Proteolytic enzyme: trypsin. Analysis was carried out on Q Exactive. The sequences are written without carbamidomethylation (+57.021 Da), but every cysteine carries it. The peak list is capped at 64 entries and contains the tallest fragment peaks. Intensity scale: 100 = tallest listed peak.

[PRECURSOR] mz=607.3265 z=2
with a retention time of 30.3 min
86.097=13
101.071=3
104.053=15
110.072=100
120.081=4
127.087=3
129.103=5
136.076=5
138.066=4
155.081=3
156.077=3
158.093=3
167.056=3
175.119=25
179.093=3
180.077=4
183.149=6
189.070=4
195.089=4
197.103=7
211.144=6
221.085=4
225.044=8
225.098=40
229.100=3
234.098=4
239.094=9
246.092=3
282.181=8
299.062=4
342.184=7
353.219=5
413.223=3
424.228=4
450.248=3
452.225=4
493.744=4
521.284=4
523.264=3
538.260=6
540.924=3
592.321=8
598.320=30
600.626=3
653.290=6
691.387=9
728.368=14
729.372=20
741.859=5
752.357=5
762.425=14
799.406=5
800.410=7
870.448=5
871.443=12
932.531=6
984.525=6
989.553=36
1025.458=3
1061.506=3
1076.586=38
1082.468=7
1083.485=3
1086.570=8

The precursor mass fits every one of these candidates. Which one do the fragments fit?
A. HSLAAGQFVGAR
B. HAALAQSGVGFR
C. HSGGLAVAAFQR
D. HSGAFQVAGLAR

Best fit: C
The matched b and y ions number 4 for A, 3 for B, 12 for C and 5 for D.

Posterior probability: 99%
Explained peaks:
175.12	y(1) +R
450.25	y(3) +FQ
521.28	y(4) +A
592.32	y(5) +A
691.39	y(6) +V
762.43	y(7) +A
932.53	y(9) +GL
989.55	y(10) +G
1076.59	y(11) +S
225.10	b(2) +HS
452.23	b(5) +GGL
523.26	b(6) +A
158.09	y(1)-NH3
197.10	a(2)
424.23	a(5)
598.32	precursor-H2O^2
86.10	L/I immonium
101.07	Q immonium
110.07	H immonium
120.08	F immonium
Probably co-isolated: MPLAAPAAQADR/2 at m/z 606.31, with b(2) 229.10, b(3) 342.18, b(4) 413.22, y(7) 728.37, y(8) 799.41, y(9) 870.45